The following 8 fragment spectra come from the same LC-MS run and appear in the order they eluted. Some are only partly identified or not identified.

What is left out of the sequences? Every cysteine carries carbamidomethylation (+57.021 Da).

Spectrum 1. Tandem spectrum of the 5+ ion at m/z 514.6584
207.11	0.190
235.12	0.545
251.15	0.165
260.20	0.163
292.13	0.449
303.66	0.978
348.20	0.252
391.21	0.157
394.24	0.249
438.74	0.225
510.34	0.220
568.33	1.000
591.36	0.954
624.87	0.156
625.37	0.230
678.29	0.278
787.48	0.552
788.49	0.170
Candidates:
#1 RAYDGDKGPNTGGMGAYAPVPHLPK (confidence 60%)
Fragment assignments: 292.13 = internal GAY; 348.20 = internal PHL; 391.21 = b3+; 394.24 = y7++; 591.36 = y5+; 678.29 = b6+; 787.48 = y7+

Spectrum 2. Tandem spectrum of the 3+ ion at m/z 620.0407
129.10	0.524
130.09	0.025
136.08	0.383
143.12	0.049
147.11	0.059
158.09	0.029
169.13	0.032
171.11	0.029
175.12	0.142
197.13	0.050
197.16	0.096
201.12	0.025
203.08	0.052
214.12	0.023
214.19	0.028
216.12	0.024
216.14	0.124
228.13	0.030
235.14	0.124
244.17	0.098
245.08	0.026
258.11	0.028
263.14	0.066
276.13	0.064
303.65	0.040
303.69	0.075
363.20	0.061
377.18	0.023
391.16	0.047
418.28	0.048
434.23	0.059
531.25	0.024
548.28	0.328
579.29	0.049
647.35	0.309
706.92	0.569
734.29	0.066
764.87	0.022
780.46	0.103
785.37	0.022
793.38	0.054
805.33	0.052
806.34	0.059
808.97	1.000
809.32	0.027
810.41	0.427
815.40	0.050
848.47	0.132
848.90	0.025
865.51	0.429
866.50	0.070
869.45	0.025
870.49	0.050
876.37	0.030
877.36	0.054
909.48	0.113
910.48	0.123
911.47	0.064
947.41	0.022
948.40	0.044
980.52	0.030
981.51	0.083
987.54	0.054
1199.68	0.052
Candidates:
#1 KIGFPVLVRPSYVLGGR (confidence 90%)
Error: +0.8 ppm
Fragment assignments: 136.08 = Y immonium; 143.12 = internal IG-CO; 158.09 = y1-NH3+; 169.13 = internal PV-CO; 171.11 = internal IG; 175.12 = y1+; 197.13 = internal PV; 214.19 = a2+; 228.13 = internal LGG; 235.14 = internal YV-CO; 263.14 = internal YV; 647.35 = y6-NH3+; 706.92 = y13++; 780.46 = y14++; 808.97 = y15++; 848.47 = y8+; 865.51 = y16++; 987.54 = y9-NH3+; 1199.68 = y11-NH3+

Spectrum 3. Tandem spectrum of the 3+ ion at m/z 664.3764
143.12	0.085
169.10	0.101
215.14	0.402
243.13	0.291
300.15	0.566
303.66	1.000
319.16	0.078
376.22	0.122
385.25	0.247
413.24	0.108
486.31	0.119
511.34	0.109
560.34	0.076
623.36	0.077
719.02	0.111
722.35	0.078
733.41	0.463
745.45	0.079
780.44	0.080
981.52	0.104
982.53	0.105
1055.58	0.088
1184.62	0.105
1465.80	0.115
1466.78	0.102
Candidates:
#1 LEGIIPALESSHAIALTQK (confidence 99%)
Error: -1.3 ppm
Fragment assignments: 169.10 = internal PA; 215.14 = a2+; 243.13 = b2+; 300.15 = b3+; 376.22 = y3+; 385.25 = a4+; 413.24 = b4+; 560.34 = y5+; 623.36 = b6+; 733.41 = y14++; 1055.58 = y10+; 1184.62 = y11+; 1465.80 = y14+

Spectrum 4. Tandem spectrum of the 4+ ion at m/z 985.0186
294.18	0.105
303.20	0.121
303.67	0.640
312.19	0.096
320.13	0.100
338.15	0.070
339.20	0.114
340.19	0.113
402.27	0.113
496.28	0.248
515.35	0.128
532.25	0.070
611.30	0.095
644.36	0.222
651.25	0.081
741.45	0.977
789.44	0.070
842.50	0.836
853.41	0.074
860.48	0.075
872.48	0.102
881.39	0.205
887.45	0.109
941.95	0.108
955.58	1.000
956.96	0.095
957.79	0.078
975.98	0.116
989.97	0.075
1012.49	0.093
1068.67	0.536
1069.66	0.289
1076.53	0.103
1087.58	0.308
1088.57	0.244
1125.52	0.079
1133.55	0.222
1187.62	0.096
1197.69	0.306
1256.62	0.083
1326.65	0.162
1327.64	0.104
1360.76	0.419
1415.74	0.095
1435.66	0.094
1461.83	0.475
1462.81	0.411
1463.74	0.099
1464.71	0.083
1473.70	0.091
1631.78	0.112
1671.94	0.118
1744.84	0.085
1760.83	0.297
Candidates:
#1 AVVGGNAFSHESGIHQDGFLKNPLTYEIITPELVGVK (confidence 90%)
Error: +0.8 ppm
Fragment assignments: 294.18 = internal PLT-H2O; 303.20 = y3+; 312.19 = internal PLT; 340.19 = internal PEL; 402.27 = y4+; 496.28 = internal PELVG; 515.35 = y5+; 741.45 = y7+; 842.50 = y8+; 955.58 = y9+; 1012.49 = b20++; 1068.67 = y10+; 1076.53 = b21++; 1133.55 = b22++; 1197.69 = y11+; 1326.65 = b14+; 1360.76 = y12+; 1461.83 = y13+; 1671.94 = y15+

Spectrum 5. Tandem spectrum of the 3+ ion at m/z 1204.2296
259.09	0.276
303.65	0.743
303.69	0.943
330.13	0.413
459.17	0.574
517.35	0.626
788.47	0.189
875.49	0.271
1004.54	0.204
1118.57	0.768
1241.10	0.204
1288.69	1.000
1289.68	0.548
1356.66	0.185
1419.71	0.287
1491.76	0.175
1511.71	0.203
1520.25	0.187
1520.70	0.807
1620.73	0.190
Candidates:
#1 AEEEISELDDEDRAEFLEAMGLNESGVDKLTR (confidence 90%)
Error: +1.1 ppm
Fragment assignments: 259.09 = internal EE; 330.13 = b3+; 459.17 = b4+; 517.35 = y4+; 788.47 = y7+; 875.49 = y8+; 1004.54 = y9+; 1118.57 = y10+; 1288.69 = y12+; 1419.71 = y13+; 1511.71 = y27-NH3++

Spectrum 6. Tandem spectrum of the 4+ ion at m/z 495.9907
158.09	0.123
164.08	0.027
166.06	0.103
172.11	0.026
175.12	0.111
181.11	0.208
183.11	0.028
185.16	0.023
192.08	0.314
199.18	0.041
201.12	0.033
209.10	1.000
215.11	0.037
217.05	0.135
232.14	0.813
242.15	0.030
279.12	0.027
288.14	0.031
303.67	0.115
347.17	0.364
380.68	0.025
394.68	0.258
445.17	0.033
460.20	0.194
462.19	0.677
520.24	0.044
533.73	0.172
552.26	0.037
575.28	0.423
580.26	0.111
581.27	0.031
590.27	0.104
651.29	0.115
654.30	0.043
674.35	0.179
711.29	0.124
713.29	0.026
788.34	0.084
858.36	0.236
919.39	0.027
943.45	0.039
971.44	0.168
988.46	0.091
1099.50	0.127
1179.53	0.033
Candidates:
#1 AHPDVMHMFLQVLDDGR (confidence 99%)
Error: -0.4 ppm
Fragment assignments: 158.09 = y1-NH3+; 175.12 = y1+; 181.11 = a2+; 209.10 = b2+; 215.11 = y2-NH3+; 232.14 = y2+; 242.15 = internal LQ; 279.12 = internal MF; 288.14 = y5++; 347.17 = y3+; 394.68 = b7++; 445.17 = y4-NH3+; 460.20 = b8++; 462.19 = y4+; 520.24 = b5+; 533.73 = b9++; 575.28 = y5+; 580.26 = internal PDVMH; 581.27 = b10-H2O++; 590.27 = b10++; 651.29 = b6+; 654.30 = b11++; 674.35 = y6+; 711.29 = internal PDVMHM; 788.34 = b7+; 919.39 = b8+; 1179.53 = b10+

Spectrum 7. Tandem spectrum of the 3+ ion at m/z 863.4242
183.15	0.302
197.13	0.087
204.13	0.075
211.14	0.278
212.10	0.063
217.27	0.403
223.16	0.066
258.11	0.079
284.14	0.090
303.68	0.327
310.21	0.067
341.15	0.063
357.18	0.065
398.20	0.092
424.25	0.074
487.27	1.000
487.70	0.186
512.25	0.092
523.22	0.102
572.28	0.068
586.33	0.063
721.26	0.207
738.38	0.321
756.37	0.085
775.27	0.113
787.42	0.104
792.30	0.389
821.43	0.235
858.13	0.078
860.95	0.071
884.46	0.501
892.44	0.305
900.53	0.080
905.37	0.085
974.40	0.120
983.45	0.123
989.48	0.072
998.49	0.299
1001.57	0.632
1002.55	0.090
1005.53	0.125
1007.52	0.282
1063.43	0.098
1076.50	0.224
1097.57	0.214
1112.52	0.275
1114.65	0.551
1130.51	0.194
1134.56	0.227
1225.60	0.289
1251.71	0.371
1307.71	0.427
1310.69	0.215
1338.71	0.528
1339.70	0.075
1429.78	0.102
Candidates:
#1 NPDCYAAISAFAPIVNPSNVPWGK (confidence 99%)
Error: -0.8 ppm
Fragment assignments: 204.13 = y2+; 212.10 = b2+; 310.21 = internal PIV; 398.20 = internal VNPS; 424.25 = internal PIVN; 487.27 = y4+; 586.33 = y5+; 721.26 = b6+; 775.27 = b7-NH3+; 787.42 = y7+; 792.30 = b7+; 884.46 = y8+; 905.37 = b8+; 974.40 = b9-H2O+; 998.49 = y9+; 1097.57 = y10+; 1307.71 = y12+
Probable co-eluting peptide: RGELGENLENLIHITINGVATGLR (3+, m/z 863.81): 900.53 = y9+; 1001.57 = y10+; 1114.65 = y11+; 1251.71 = y12+

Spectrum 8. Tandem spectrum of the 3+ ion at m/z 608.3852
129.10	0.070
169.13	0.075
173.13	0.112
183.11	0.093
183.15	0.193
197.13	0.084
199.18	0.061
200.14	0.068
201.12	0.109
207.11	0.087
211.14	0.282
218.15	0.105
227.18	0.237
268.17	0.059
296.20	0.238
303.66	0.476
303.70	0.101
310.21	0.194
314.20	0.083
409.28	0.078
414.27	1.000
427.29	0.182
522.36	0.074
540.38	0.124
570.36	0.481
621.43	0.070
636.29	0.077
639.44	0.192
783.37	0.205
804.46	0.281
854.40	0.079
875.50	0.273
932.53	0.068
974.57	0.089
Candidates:
#1 VTLILVPLVASFGVPVAK (confidence 99%)
Error: +0.3 ppm
Fragment assignments: 129.10 = y1-H2O+; 169.13 = internal VP-CO; 173.13 = a2+; 183.11 = b2-H2O+; 183.15 = internal PL-CO; 197.13 = internal VP; 199.18 = internal LI-CO; 200.14 = y2-H2O+; 201.12 = b2+; 211.14 = internal PL; 218.15 = y2+; 227.18 = internal LI; 268.17 = internal PVA; 296.20 = b3-H2O+; 310.21 = internal LVP; 314.20 = b3+; 409.28 = b4-H2O+; 414.27 = y4+; 427.29 = b4+; 522.36 = b5-H2O+; 540.38 = b5+; 570.36 = y6+; 621.43 = b6-H2O+; 639.44 = b6+; 804.46 = y8+; 875.50 = y9+; 974.57 = y10+

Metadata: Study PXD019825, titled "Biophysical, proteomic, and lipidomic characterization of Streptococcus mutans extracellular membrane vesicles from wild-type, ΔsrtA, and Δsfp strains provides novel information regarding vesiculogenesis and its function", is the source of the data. Sample source (organism): Streptococcus mutans serotype C. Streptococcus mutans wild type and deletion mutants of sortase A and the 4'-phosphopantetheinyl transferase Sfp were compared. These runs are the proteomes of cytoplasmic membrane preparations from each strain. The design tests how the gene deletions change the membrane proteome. Experimental condition: material: cytoplasmic membrane; medium: Terleckyj defined medium; genotype: wild type. The proteins underwent trypsin digestion. The spectra were recorded on Q Exactive HF.